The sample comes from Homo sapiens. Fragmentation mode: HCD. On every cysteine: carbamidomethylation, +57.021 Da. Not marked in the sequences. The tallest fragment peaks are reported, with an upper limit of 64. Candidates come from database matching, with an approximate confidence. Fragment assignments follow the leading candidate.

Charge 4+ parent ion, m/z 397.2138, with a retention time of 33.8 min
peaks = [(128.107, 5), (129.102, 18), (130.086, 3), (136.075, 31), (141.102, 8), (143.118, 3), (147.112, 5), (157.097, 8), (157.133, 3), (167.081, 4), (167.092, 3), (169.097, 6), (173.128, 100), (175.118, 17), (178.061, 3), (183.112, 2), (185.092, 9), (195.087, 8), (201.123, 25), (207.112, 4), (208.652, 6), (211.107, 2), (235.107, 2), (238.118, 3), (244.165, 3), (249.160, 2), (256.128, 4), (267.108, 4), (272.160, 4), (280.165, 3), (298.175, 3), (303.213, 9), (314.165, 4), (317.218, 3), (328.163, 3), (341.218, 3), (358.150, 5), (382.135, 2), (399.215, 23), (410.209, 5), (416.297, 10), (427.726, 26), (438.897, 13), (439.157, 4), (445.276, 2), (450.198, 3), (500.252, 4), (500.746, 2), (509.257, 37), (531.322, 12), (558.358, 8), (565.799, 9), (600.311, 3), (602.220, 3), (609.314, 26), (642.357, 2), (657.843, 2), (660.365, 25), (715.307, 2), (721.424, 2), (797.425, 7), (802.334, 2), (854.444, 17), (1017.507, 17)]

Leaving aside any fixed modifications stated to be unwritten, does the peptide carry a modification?
No modifications to list.

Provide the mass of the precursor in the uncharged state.
By the relation M = (m/z − 1.00728) × 4, M is 1584.826 Da.

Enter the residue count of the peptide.
Peptide length = 14 residues.

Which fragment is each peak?
175.12 = y1 +R, 303.21 = y2 +K, 416.30 = y3 +I, 208.65 = y3²⁺, 531.32 = y4 +D, 660.37 = y5 +E, 797.43 = y6 +H, 399.22 = y6²⁺, 854.44 = y7 +G, 427.73 = y7²⁺, 1017.51 = y8 +Y, 509.26 = y8²⁺, 565.80 = y9²⁺ +I, 609.31 = y10²⁺ +S, 657.84 = y11²⁺ +P, 438.90 = y11³⁺, 201.12 = b2 +SI, 272.16 = b3 +A, 642.36 = y5-H2O, 500.25 = y8-H2O²⁺, 500.75 = y8-NH3²⁺, 600.31 = y10-H2O²⁺, 183.11 = b2-H2O, 173.13 = a2, 244.17 = a3, 141.10 = int AP-CO, 157.10 = int PS-CO, 167.08 = int PS-H2O, 167.09 = int GH-CO, 169.10 = int AP, 185.09 = int PS, 195.09 = int GH, 238.12 = int APS-H2O, 256.13 = int APS, 267.11 = int HE, 280.17 = int PSI-H2O, 298.18 = int PSI, 358.15 = int YGH, 382.14 = int HED, 439.16 = int GHED, 136.08 = Y immonium

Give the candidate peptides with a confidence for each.
SIAPSIYGHEDIKR
Certainty: secure
Alternative assignments: none